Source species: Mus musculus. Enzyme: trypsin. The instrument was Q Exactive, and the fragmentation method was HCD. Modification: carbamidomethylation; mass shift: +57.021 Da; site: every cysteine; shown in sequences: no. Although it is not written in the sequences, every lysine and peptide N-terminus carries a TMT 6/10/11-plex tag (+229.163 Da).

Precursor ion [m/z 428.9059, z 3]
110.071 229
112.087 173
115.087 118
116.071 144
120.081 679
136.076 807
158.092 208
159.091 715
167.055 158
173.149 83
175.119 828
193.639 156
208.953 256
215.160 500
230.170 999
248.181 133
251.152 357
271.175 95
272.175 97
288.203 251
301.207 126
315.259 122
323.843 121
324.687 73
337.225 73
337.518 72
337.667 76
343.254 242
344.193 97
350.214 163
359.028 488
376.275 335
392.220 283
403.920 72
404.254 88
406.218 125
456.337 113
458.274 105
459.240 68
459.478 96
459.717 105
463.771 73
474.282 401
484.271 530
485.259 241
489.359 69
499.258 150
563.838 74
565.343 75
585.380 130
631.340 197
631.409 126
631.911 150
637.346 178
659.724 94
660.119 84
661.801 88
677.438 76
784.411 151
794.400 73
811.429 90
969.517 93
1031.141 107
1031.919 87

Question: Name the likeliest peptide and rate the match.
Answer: {"RDFYWLR": "99%"}

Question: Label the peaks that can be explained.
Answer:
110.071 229 unknown
112.087 173 R-NH3 immonium
115.087 118 unknown
116.071 144 unknown
120.081 679 F immonium
136.076 807 Y immonium
158.092 208 y1-NH3
159.091 715 W immonium
167.055 158 unknown
173.149 83 unknown
175.119 828 y1
193.639 156 b1++
208.953 256 unknown
215.160 500 unknown
230.170 999 tag ion
248.181 133 unknown
251.152 357 b2++
271.175 95 y2-NH3
272.175 97 unknown
288.203 251 y2
301.207 126 unknown
315.259 122 unknown
323.843 121 unknown
324.687 73 b3++
337.225 73 unknown
337.518 72 unknown
337.667 76 unknown
343.254 242 unknown
344.193 97 unknown
350.214 163 unknown
359.028 488 unknown
376.275 335 unknown
392.220 283 unknown
403.920 72 unknown
404.254 88 unknown
406.218 125 b4++
456.337 113 unknown
458.274 105 unknown
459.240 68 unknown
459.478 96 unknown
459.717 105 unknown
463.771 73 unknown
474.282 401 y3
484.271 530 b2-NH3
485.259 241 unknown
489.359 69 unknown
499.258 150 b5++
563.838 74 unknown
565.343 75 unknown
585.380 130 unknown
631.340 197 b3-NH3
631.409 126 unknown
631.911 150 unknown
637.346 178 y4
659.724 94 unknown
660.119 84 unknown
661.801 88 unknown
677.438 76 unknown
784.411 151 y5
794.400 73 b4-NH3
811.429 90 b4
969.517 93 unknown
1031.141 107 unknown
1031.919 87 unknown

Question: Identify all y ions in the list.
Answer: y1, y2, y3, y4 and y5.

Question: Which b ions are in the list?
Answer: b1, b2, b3, b4 and b5.

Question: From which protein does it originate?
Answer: Solute carrier family 25 member 16 (Slc25a16, Q8C0K5), residues 32 to 38.